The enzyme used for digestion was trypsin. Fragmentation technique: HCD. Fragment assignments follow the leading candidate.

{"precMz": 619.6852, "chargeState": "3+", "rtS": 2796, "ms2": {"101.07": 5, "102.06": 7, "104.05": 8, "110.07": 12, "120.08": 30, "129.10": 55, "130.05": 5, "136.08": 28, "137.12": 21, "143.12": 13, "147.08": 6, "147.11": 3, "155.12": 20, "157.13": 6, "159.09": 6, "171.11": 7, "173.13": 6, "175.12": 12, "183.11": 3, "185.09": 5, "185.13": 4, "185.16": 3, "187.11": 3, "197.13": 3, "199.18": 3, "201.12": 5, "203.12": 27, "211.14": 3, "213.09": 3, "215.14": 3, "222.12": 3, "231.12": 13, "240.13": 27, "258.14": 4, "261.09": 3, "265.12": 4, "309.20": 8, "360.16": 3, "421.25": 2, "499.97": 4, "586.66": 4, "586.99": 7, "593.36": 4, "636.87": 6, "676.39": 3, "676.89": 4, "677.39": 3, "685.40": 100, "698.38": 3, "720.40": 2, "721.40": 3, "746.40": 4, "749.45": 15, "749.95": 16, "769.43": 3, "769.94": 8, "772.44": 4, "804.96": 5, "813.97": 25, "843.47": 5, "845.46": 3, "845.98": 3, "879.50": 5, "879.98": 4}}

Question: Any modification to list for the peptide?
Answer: No, none to report.

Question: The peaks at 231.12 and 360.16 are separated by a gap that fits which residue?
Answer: Peak-to-peak difference 129.04; matches glutamate (E), residue mass 129.04.

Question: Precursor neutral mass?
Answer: By the relation M = (m/z − 1.00728) × 3, M is 1856.034 Da.

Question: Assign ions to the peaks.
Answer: 102.06 is Imm-E, 104.05 is Imm-M, 120.08 is Imm-F, 175.12 is y1, 185.09 is internal PS, 203.12 is a2, 211.14 is internal PL, 231.12 is b2, 240.13 is internal EK-18, 258.14 is internal EK, 261.09 is internal ME, 360.16 is b3, 421.25 is y3, 499.97 is y13^3, 586.66 is y15^3, 586.99 is y15^3 13C, 593.36 is y10^2, 636.87 is y11^2, 676.39 is y12-18^2, 676.89 is y12-18^2 13C, 685.40 is y12^2, 746.40 is y6-17, 749.45 is y13^2, 749.95 is y13^2 13C, 804.96 is y14-18^2, 813.97 is y14^2, 845.46 is y7-17, 879.50 is y15^2

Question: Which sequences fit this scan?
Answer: VMEKPSPLLVGREFVR
Estimated confidence: 0.99